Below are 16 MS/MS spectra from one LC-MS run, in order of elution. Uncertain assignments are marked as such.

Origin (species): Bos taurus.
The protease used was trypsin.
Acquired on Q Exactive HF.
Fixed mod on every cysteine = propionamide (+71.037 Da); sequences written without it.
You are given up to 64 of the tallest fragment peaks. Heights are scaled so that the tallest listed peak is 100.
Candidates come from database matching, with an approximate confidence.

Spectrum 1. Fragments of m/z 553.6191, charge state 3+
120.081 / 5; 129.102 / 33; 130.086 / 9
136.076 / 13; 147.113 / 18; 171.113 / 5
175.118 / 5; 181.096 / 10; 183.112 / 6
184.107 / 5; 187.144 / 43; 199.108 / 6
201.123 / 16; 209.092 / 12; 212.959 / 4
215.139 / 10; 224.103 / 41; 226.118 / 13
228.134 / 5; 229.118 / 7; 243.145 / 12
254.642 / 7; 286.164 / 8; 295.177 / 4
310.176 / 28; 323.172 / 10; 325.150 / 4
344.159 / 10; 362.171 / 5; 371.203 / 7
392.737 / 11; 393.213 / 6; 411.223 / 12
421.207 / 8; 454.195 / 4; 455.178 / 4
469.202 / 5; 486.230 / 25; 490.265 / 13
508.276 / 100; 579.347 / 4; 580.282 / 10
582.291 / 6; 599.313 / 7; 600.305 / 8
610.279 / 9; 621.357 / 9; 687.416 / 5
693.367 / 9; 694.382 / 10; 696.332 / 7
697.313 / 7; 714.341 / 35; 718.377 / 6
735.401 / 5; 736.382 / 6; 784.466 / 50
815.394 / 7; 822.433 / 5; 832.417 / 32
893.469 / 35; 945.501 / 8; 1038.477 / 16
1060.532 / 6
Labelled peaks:
| m/z | ion |
|---|---|
| 508.28 | y4 |
| 714.34 | b6 |
| 129.10 | y1-H2O |
| 832.42 | y7 |
| 310.18 | y2 |
| 486.23 | b4 |
| 147.11 | y1 |
| 201.12 | DL-CO internal |
| 1038.48 | b9 |
| 226.12 | b2-NH3 |
| 490.27 | y4-H2O |
| 136.08 | immonium Y |
| 411.22 | y3 |
| 243.15 | b2 |
| 344.16 | PTY-H2O internal |
| 181.10 | PT-H2O internal |
| 130.09 | y1-NH3 |
| 621.36 | y5 |
| 945.50 | y8 |
| 696.33 | b6-H2O |
| 254.64 | y4^2+ |
| 229.12 | DL internal |
| 599.31 | b5 |
| 371.20 | b3 |
| 815.39 | y7-NH3 |
| 697.31 | b6-NH3 |
| 199.11 | PT internal |
| 393.21 | y3-H2O |
| 582.29 | b5-NH3 |
| 718.38 | y6-NH3 |
| 1060.53 | y9 |
| 362.17 | PTY internal |
| 171.11 | PT-CO internal |
| 228.13 | NI internal |
| 469.20 | b4-NH3 |
| 735.40 | y6 |
| 325.15 | IN(-nh3)N internal |
Matches:
1. NKQDLDIN(-nh3)NIPTYK	0.60
2. NKQDLDINN(-nh3)IPTYK	0.10
These differ only in where the modification sits.

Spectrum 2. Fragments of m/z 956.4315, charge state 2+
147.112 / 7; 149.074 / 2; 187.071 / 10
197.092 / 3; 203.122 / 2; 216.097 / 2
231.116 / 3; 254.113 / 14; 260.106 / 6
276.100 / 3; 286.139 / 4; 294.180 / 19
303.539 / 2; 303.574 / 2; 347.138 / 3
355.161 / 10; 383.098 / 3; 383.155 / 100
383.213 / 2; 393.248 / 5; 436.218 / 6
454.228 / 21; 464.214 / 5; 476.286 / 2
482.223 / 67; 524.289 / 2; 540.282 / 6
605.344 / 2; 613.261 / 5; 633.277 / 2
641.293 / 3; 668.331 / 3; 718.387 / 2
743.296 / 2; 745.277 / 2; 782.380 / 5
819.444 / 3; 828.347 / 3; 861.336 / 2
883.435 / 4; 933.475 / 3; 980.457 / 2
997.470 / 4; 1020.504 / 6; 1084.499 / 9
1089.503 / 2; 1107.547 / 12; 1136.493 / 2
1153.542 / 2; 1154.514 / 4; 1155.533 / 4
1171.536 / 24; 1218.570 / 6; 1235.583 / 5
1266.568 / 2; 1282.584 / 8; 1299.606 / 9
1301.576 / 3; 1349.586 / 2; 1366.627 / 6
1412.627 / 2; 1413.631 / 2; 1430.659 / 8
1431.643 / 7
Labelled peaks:
| m/z | ion |
|---|---|
| 383.16 | b4 |
| 482.22 | b5 |
| 1171.54 | y10 |
| 454.23 | a5 |
| 294.18 | y2 |
| 254.11 | b3 |
| 187.07 | GE internal |
| 355.16 | a4 |
| 1084.50 | y9 |
| 1299.61 | y11 |
| 1282.58 | y11-NH3 |
| 147.11 | y1 |
| 260.11 | MQ internal |
| 540.28 | y4 |
| 1020.50 | y9-CH4SO |
| 393.25 | y3 |
| 613.26 | b6 |
| 464.21 | b5-H2O |
| 782.38 | y6 |
| 997.47 | y8 |
| 286.14 | GEV internal |
| 883.44 | y7 |
| 1154.51 | y10-NH3 |
| 197.09 | b2 |
| 668.33 | y5 |
| 347.14 | MQS internal |
| 276.10 | QM(ox) internal |
| 933.48 | y8-CH4SO |
| 828.35 | b8 |
| 231.12 | VM internal |
| 641.29 | y11-H2O^2+ |
| 476.29 | y4-CH4SO |
| 718.39 | y6-CH4SO |
| 203.12 | VM-CO internal |
| 1413.63 | y12-NH3 |
| 1153.54 | y10-H2O |
| 216.10 | QS internal |
| 1412.63 | y12-H2O |
| 980.46 | y8-NH3 |
Matches:
1. VN(-nh3)GEVMQSSNTNQM(ox)VFK	0.70

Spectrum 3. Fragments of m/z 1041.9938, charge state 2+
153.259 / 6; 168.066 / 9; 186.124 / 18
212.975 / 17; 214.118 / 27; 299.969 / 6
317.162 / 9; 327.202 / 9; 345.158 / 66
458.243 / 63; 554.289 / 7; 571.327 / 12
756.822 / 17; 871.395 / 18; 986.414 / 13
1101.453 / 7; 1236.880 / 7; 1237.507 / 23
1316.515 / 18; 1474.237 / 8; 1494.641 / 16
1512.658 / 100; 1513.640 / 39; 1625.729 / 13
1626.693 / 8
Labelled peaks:
| m/z | ion |
|---|---|
| 1512.66 | y15 |
| 345.16 | b3 |
| 458.24 | b4 |
| 214.12 | b2 |
| 1316.52 | y13 |
| 871.40 | y8 |
| 186.12 | a2 |
| 756.82 | y15^2+ |
| 1494.64 | y15-H2O |
| 986.41 | y9 |
| 1625.73 | y16 |
| 571.33 | b5 |
| 317.16 | a3 |
| 1101.45 | y10 |
Matches:
1. NVMLLPVGSADDGAHSQ(deam)NEK	0.55
2. NVMLLPVGSADDGAHSQN(deam)EK	0.30
These differ only in where the modification sits.

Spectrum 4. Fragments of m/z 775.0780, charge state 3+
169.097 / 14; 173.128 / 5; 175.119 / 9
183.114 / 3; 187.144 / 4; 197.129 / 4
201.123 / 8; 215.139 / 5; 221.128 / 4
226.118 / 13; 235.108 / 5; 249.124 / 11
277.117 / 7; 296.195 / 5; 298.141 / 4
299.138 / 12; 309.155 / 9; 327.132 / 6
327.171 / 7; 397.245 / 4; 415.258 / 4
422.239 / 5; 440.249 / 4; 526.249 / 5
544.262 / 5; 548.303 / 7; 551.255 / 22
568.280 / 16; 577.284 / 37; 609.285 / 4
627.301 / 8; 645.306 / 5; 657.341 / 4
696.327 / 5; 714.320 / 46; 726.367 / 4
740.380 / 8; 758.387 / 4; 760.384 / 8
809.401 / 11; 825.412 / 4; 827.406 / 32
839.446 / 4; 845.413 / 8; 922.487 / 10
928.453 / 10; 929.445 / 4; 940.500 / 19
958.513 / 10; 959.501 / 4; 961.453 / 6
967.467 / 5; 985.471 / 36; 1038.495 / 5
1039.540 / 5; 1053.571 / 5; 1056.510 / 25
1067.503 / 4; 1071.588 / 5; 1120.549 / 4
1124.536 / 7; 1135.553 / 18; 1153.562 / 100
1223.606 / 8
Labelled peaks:
| m/z | ion |
|---|---|
| 1153.56 | y10 |
| 714.32 | y5 |
| 577.28 | y10^2+ |
| 985.47 | y8 |
| 827.41 | y6 |
| 1056.51 | y9 |
| 551.26 | y4 |
| 940.50 | b9-H2O |
| 1135.55 | y10-H2O |
| 568.28 | y10-H2O^2+ |
| 169.10 | PA internal |
| 226.12 | PAG internal |
| 809.40 | y6-H2O |
| 928.45 | y7 |
| 958.51 | b9 |
| 175.12 | y1 |
| 201.12 | b2 |
| 845.41 | b8 |
| 740.38 | b7-H2O |
| 967.47 | y8-H2O |
| 1053.57 | b10-H2O |
| 1071.59 | b10 |
| 1038.50 | y9-H2O |
| 173.13 | a2 |
| 215.14 | LT internal |
| 296.20 | b3-H2O |
| 397.25 | b4-H2O |
| 440.25 | PAGTL internal |
| 758.39 | b7 |
| 187.14 | LT-CO internal |
| 197.13 | VP internal |
| 415.26 | b4 |
| 183.11 | b2-H2O |
Matches:
1. LSLTLDDSLLVPAGTLYGW(kyn)ER	0.85
Intensity explained: 73%
Backbone bonds with an ion: 14 of 20

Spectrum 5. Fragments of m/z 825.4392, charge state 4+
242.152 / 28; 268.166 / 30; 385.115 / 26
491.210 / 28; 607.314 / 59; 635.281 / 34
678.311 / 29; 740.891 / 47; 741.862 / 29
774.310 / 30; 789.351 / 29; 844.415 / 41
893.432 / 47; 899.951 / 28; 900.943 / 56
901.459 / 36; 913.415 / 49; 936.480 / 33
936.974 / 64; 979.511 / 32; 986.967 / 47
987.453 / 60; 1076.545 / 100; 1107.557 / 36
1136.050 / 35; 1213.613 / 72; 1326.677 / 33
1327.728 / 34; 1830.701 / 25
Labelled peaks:
| m/z | ion |
|---|---|
| 1076.55 | y10 |
| 1213.61 | b12 |
| 936.97 | y17^2+ iso1 |
| 607.31 | b12^2+ |
| 900.94 | y16^2+ |
| 844.42 | y15^2+ |
| 936.48 | y17^2+ |
| 979.51 | y9 |
Matches:
1. AFLTGSHISLADLVAITELMHPVGAGCQVFK picked at isotope +2	0.60

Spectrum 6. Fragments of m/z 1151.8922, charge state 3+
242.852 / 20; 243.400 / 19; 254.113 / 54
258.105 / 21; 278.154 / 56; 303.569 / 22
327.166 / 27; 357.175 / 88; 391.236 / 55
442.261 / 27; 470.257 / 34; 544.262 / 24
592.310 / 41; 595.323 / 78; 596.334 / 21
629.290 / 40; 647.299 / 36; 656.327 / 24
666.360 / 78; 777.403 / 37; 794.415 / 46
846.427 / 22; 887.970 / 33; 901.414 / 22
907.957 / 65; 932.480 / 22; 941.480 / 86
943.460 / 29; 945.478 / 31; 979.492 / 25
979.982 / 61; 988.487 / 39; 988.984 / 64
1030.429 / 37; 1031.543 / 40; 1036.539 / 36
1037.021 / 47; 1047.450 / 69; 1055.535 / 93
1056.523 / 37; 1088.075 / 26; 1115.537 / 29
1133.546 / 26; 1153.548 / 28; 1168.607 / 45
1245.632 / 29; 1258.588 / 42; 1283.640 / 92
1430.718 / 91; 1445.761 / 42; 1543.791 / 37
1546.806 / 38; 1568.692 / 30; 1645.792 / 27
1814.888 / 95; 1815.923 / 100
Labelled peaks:
| m/z | ion |
|---|---|
| 1814.89 | y16 |
| 1055.54 | y9 |
| 1283.64 | y11 |
| 1430.72 | y12 |
| 357.18 | b3 |
| 941.48 | y8 |
| 595.32 | y5 |
| 666.36 | y6 |
| 1047.45 | b8 |
| 907.96 | y16^2+ |
| 278.15 | y2 |
| 391.24 | y3 |
| 794.42 | y7 |
| 1168.61 | y10 |
| 592.31 | PLYFA internal |
| 777.40 | y7-NH3 |
| 1030.43 | b8-NH3 |
| 1543.79 | y13 |
| 647.30 | PSSLFD internal |
| 470.26 | b4 |
| 943.46 | y17^2+ |
| 442.26 | a4 |
| 656.33 | b5 |
Matches:
1. LENIWDEM(ox)PLYFAPSSLFDLNFQAGFLMK picked at isotope +1	0.95
Intensity explained: 54%
Backbone bonds with an ion: 17 of 28

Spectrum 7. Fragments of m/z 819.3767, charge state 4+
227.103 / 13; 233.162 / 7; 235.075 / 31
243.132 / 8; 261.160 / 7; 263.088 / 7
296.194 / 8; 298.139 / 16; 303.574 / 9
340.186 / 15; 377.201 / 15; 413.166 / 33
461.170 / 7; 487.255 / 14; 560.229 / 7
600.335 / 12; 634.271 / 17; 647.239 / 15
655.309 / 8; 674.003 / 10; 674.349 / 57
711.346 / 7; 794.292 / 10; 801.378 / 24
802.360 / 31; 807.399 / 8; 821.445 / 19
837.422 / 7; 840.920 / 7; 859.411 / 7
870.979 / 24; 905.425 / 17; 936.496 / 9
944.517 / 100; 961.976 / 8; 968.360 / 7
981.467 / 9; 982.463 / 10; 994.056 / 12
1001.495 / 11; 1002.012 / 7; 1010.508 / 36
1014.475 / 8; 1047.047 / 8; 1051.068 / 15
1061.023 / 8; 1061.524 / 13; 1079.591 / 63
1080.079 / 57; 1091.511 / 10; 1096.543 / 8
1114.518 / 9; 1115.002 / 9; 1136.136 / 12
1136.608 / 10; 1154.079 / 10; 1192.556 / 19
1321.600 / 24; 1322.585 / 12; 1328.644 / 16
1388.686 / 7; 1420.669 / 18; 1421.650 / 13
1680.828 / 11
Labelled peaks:
| m/z | ion |
|---|---|
| 674.35 | y5-H2O |
| 1010.51 | y16^2+ |
| 413.17 | PEAD internal |
| 235.08 | b2 |
| 1321.60 | y10 |
| 1192.56 | y9 |
| 1420.67 | y11 |
| 905.43 | y14^2+ |
| 298.14 | PEA internal |
| 647.24 | b6 |
| 377.20 | y3 |
| 340.19 | PLE internal |
| 487.26 | PLEF internal |
| 1061.52 | y17^2+ iso1 |
| 600.34 | PLEFL internal |
| 1001.50 | y16-H2O^2+ |
| 1680.83 | y13 |
| 674.00 | y16^3+ |
| 1091.51 | y8 |
| 794.29 | b7 |
| 1154.08 | y18^2+ |
| 1061.02 | y17^2+ |
| 961.98 | y15^2+ |
| 807.40 | y6 |
| 560.23 | PEADF internal |
| 840.92 | y13^2+ |
| 461.17 | b4 |
| 968.36 | b9 |
Matches:
1. SM(ox)PEADFSSWTPLEFLVETFHDW(ox)ITEK	0.65

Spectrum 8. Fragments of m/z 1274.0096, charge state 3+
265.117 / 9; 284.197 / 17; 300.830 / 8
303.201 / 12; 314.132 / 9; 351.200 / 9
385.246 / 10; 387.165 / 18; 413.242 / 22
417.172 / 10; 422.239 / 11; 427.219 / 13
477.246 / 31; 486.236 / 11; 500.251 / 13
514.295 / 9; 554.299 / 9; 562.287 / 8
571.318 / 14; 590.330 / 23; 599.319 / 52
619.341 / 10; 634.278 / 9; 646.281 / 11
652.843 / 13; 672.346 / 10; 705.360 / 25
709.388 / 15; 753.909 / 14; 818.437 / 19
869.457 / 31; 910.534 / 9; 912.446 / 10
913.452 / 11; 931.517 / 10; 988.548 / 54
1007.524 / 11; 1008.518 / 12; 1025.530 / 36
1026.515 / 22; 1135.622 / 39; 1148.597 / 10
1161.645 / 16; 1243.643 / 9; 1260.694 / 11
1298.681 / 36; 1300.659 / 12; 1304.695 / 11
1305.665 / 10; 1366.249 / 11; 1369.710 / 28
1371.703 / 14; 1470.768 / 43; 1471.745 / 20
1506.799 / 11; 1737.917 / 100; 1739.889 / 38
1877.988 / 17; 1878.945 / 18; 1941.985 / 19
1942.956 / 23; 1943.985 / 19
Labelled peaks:
| m/z | ion |
|---|---|
| 1737.92 | y16 |
| 988.55 | y9 |
| 599.32 | b5 |
| 1470.77 | y13 |
| 1135.62 | y10 |
| 1025.53 | b9 |
| 1298.68 | y11 |
| 869.46 | y16^2+ |
| 477.25 | y4 |
| 1369.71 | y12 |
| 705.36 | y6 |
| 590.33 | y5 |
| 413.24 | b4 |
| 818.44 | y7 |
| 1941.99 | y18 |
| 387.17 | AEW internal |
| 1877.99 | y18-CH4SO |
| 284.20 | b3 |
| 500.25 | LAEW internal |
| 427.22 | PDTL internal |
| 303.20 | y3 |
| 1007.52 | b9-H2O |
| 1506.80 | b14 |
| 1304.70 | b12-H2O |
| 913.45 | b8 iso1 |
| 912.45 | b8 |
| 931.52 | y8 |
| 385.25 | a4 |
| 314.13 | PDT internal |
Matches:
1. VLAEWPDTLPLSLALGTVGM(ox)PGLTAYFGLLDICGVK picked at isotope +2	0.99
Intensity explained: 63%
Backbone bonds with an ion: 19 of 35

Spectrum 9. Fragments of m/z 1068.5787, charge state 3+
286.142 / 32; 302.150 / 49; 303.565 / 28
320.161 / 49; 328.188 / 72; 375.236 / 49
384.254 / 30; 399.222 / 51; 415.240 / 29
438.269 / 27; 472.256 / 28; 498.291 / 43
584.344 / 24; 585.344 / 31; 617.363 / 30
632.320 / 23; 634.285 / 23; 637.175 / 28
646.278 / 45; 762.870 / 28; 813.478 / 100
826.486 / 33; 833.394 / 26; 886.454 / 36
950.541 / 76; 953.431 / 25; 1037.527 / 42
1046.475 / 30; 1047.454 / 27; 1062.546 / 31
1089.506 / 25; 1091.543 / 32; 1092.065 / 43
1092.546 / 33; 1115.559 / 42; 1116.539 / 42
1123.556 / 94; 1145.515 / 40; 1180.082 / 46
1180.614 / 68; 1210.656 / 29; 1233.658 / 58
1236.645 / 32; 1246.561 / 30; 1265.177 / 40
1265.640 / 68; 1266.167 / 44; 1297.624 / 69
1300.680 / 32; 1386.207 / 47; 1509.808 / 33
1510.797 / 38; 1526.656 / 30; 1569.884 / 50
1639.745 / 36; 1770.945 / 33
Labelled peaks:
| m/z | ion |
|---|---|
| 813.48 | y7 |
| 1123.56 | y20^2+ |
| 950.54 | y8 |
| 399.22 | LLGD internal |
| 320.16 | b3 |
| 375.24 | y3 |
| 302.15 | b3-H2O |
| 1037.53 | y18^2+ |
| 1265.18 | y23^2+ |
| 1770.95 | y15 |
| 1509.81 | y13 |
| 826.49 | b9-H2O |
| 1300.68 | y24^2+ |
| 1236.65 | y22^2+ |
| 286.14 | LGD internal |
| 585.34 | b6-H2O |
| 1062.55 | parent-NH3^3+ |
| 617.36 | y5 |
| 1210.66 | y10 |
| 415.24 | b4-H2O |
| 472.26 | b5-H2O |
Matches:
1. AFTLGLAGLLGDGVFNFGELLM(ox)HPVLESLR picked at isotope +1	0.90
Intensity explained: 40%
Backbone bonds with an ion: 13 of 29

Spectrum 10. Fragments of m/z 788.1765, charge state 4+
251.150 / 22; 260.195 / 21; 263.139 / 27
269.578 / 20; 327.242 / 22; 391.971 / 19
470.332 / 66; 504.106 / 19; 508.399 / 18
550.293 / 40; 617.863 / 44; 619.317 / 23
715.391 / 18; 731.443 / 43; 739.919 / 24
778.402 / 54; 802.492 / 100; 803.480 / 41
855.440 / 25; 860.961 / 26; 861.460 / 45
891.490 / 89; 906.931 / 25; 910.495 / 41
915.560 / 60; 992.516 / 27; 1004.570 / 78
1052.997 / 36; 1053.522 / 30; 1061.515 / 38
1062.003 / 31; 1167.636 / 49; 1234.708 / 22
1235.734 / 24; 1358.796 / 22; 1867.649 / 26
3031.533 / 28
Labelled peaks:
| m/z | ion |
|---|---|
| 802.49 | y7 |
| 891.49 | b8 |
| 1004.57 | b9 |
| 470.33 | y4 |
| 915.56 | y8 |
| 778.40 | b7 |
| 1167.64 | b10 |
| 861.46 | y15^2+ iso1 |
| 731.44 | y6 |
| 910.50 | y16^2+ |
| 550.29 | b5 |
| 1061.52 | b18^2+ |
| 263.14 | YV internal |
| 860.96 | y15^2+ |
| 855.44 | b14^2+ |
| 251.15 | IH internal |
| 260.20 | y2 |
| 715.39 | b12^2+ |
Matches:
1. ADIHLVELLYYVEELDPSLLANFPLLK with a sodium ion in place of a proton (+21.982 Da); the site is not settled	0.90

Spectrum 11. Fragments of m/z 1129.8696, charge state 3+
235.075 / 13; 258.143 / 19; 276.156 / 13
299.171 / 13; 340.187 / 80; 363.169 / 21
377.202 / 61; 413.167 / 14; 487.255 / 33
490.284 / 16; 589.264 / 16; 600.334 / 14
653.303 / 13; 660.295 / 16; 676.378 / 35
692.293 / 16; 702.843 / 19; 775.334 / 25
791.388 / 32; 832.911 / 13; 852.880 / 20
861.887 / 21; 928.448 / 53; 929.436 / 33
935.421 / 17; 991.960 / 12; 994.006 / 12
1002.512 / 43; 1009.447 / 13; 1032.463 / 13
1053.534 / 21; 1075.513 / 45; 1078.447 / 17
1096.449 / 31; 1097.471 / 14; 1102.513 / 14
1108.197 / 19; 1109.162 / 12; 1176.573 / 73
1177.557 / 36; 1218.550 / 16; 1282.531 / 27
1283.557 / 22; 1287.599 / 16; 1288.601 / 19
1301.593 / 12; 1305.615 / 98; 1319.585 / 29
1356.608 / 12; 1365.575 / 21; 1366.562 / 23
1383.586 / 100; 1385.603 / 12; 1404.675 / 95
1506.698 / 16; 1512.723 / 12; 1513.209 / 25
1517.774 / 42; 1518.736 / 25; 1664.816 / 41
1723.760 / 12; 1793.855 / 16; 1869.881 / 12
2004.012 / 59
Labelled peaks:
| m/z | ion |
|---|---|
| 1383.59 | b12 |
| 1305.62 | y10 |
| 1404.68 | y11 |
| 340.19 | PLE internal |
| 1176.57 | y9 |
| 377.20 | y3 |
| 2004.01 | y16 |
| 928.45 | y7 |
| 1075.51 | y8 |
| 1002.51 | y16^2+ |
| 1517.77 | y12 |
| 1664.82 | y13 |
| 676.38 | y5 |
| 487.26 | PLEF internal |
| 791.39 | y6 |
| 1096.45 | b10 |
| 1319.59 | b12-CH4SO |
| 1282.53 | b11 |
| 775.33 | b7 |
| 1366.56 | b12-NH3 |
| 861.89 | b15^2+ |
| 363.17 | b3 |
| 1365.58 | b12-H2O |
| 852.88 | b15-H2O^2+ |
| 702.84 | y11^2+ |
| 1108.20 | parent-CH4SO^3+ |
| 258.14 | y2-H2O |
| 1288.60 | y10-NH3 |
| 935.42 | b16^2+ |
| 1078.45 | b10-H2O |
| 490.28 | y4 |
| 589.26 | b5 |
| 1287.60 | y10-H2O |
| 660.30 | b6 |
| 1793.86 | y14 |
| 692.29 | b12^2+ |
| 413.17 | PEAD internal |
| 600.33 | PLEFL internal |
| 235.08 | SM(ox) internal |
| 832.91 | y13^2+ |
| 299.17 | b3-CH4SO |
| 1009.45 | b9 |
| 276.16 | y2 |
| 653.30 | y10^2+ |
| 1032.46 | b10-CH4SO |
| 991.96 | b17^2+ |
| 994.01 | y16-NH3^2+ |
| 1512.72 | y25^2+ |
Matches:
1. KSM(ox)PEADFSSWTPLEFLVETFHDWITEK picked at isotope +1	0.99
Intensity explained: 83%
Backbone bonds with an ion: 21 of 27

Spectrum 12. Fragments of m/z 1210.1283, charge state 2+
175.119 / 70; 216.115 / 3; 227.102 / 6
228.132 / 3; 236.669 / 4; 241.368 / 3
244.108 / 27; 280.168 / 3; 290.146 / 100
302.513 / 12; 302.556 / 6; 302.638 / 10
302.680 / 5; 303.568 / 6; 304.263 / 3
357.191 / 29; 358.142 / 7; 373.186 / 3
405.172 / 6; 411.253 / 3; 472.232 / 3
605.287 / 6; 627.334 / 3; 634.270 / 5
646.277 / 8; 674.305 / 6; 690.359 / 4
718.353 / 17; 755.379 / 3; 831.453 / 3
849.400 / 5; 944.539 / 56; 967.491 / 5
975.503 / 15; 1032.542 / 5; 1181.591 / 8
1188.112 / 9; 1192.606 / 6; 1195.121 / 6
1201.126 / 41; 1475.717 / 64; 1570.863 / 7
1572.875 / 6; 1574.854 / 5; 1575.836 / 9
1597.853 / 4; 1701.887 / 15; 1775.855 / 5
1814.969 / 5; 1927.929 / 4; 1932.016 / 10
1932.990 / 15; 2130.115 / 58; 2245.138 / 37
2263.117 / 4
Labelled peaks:
| m/z | ion |
|---|---|
| 290.15 | y2 |
| 175.12 | y1 |
| 1475.72 | b13 |
| 2130.12 | b19 |
| 944.54 | y8 |
| 1201.13 | parent-H2O^2+ |
| 2245.14 | b20 |
| 357.19 | b3 |
| 244.11 | b2 |
| 718.35 | b6 |
| 1701.89 | b15 |
| 975.50 | y17^2+ |
| 1570.86 | y14 |
| 405.17 | y3 |
| 605.29 | y5 |
| 849.40 | b7 |
| 1814.97 | b16 |
| 690.36 | a6 |
| 627.33 | PSLITD internal |
| 831.45 | y7 |
| 216.12 | a2 |
Matches:
1. GWILPEMPSLITDILLSLDDR plus a sodium ion in place of a proton (+21.982 Da), site not determined	0.90

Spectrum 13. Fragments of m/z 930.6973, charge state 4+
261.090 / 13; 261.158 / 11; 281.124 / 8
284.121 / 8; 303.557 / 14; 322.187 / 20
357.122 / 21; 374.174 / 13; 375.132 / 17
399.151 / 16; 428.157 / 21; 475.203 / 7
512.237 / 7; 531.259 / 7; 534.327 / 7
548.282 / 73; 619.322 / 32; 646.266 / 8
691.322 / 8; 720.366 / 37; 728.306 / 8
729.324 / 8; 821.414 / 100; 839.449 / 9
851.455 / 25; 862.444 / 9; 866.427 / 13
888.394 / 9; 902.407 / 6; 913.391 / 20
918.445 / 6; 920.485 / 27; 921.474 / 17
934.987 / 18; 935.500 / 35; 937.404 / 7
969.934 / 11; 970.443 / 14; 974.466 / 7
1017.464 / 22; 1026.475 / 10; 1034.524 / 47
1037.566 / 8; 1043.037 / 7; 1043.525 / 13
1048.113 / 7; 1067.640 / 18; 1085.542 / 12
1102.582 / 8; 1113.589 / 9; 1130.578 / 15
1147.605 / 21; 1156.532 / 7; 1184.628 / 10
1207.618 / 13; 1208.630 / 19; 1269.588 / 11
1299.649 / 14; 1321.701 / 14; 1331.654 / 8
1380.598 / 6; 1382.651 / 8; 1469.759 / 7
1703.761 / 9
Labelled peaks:
| m/z | ion |
|---|---|
| 821.41 | y7 |
| 548.28 | y4 |
| 1034.52 | y9 |
| 720.37 | y6 |
| 619.32 | y5 |
| 920.49 | y8 |
| 1017.46 | b17-H2O^2+ |
| 428.16 | b4-H2O |
| 357.12 | b3-H2O |
| 1147.61 | y10 |
| 322.19 | y2 |
| 913.39 | b15^2+ |
| 375.13 | b3 |
| 1130.58 | y10-NH3 |
| 970.44 | b16^2+ iso1 |
| 261.09 | ME internal |
| 374.17 | LME internal |
| 969.93 | b16^2+ |
| 261.16 | FL internal |
| 1026.48 | b17^2+ |
| 691.32 | b11^2+ |
| 531.26 | y4-NH3 |
Matches:
1. ENMAYTVECLRDDVDILMEFLLNVTTAPEFR picked at isotope +1	0.90
Intensity explained: 55%
Backbone bonds with an ion: 13 of 30

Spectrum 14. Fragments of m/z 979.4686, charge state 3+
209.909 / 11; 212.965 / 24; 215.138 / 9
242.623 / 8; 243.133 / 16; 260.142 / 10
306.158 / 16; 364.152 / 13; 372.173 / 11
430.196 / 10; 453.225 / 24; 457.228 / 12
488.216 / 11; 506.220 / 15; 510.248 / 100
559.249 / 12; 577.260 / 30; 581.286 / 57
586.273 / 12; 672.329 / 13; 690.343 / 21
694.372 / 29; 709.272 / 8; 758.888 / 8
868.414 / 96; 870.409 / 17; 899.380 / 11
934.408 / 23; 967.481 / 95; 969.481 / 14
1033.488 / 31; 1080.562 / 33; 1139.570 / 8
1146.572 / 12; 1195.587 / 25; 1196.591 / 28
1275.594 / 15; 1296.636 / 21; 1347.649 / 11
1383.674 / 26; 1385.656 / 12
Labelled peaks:
| m/z | ion |
|---|---|
| 510.25 | y4 |
| 868.41 | y7 |
| 967.48 | y8 |
| 581.29 | y5 |
| 1080.56 | y9 |
| 1033.49 | b10 |
| 577.26 | b6 |
| 694.37 | y6 |
| 1196.59 | y10 iso1 |
| 1383.67 | y12 |
| 1195.59 | y10 |
| 453.23 | y3 |
| 934.41 | b9 |
| 690.34 | b7 |
| 1296.64 | y11 |
| 243.13 | LE internal |
| 306.16 | y2 |
| 506.22 | b5 |
| 1275.59 | b12 |
| 672.33 | b7-H2O |
| 364.15 | FDT internal |
| 457.23 | IDEV internal |
| 1146.57 | b11 |
| 559.25 | b6-H2O |
| 372.17 | LEE internal |
| 488.22 | b5-H2O |
| 215.14 | LE-CO internal |
Matches:
1. AAFDTAIDEVLEEFSTDIVCLAGFMR picked at isotope +2	0.99
Intensity explained: 83%
Backbone bonds with an ion: 18 of 25

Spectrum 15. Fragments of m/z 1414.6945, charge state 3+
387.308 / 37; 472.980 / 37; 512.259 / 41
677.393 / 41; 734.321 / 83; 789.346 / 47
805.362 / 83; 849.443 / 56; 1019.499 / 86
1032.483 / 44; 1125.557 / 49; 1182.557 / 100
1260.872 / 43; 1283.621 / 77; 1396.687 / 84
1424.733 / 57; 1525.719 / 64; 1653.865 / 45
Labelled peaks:
| m/z | ion |
|---|---|
| 1182.56 | y10 |
| 1019.50 | y9 |
| 1396.69 | y12 |
| 805.36 | y7 |
| 734.32 | y6 |
| 1283.62 | y11 |
| 1525.72 | y13 |
| 1424.73 | b13 |
| 849.44 | b8 |
| 1125.56 | b10 |
Matches:
1. HTDLPVSVFESVIDIIN(deam)GEATM(ox)LFAELTYTLATEEAER	0.80
2. HTDLPVSVFESVIDIINGEATM(ox)LFAELTYTLATEEAER picked at isotope +1	0.10
Either deamidation, or the instrument picked a heavier isotope.

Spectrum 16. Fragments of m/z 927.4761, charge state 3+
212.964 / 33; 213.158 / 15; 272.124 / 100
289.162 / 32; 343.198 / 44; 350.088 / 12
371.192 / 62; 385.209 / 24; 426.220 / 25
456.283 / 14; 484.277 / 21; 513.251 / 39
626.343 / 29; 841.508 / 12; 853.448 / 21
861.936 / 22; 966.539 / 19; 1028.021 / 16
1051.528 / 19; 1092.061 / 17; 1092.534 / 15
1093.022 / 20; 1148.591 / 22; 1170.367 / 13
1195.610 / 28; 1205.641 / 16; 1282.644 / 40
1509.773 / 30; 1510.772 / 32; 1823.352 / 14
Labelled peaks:
| m/z | ion |
|---|---|
| 272.12 | b3 |
| 371.19 | b4 |
| 343.20 | a4 |
| 1282.64 | y12 |
| 513.25 | y5 |
| 1510.77 | y14 iso1 |
| 289.16 | y3 |
| 1509.77 | y14 |
| 626.34 | y6 |
| 1195.61 | y11 |
| 426.22 | y4 |
| 853.45 | y8 |
| 484.28 | b5 |
| 966.54 | y9 |
| 1205.64 | y22^2+ |
| 1028.02 | y19^2+ |
| 213.16 | VI internal |
| 1092.53 | y20^2+ |
| 456.28 | a5 |
Matches:
1. GVDVIIEM(ox)LAN(deam)VNLSNDLNLLSHGGR	0.60
2. GVDVIIEM(ox)LANVN(deam)LSNDLNLLSHGGR	0.20
3. GVDVIIEM(ox)LANVNLSNDLNLLSHGGR picked at isotope +1	0.05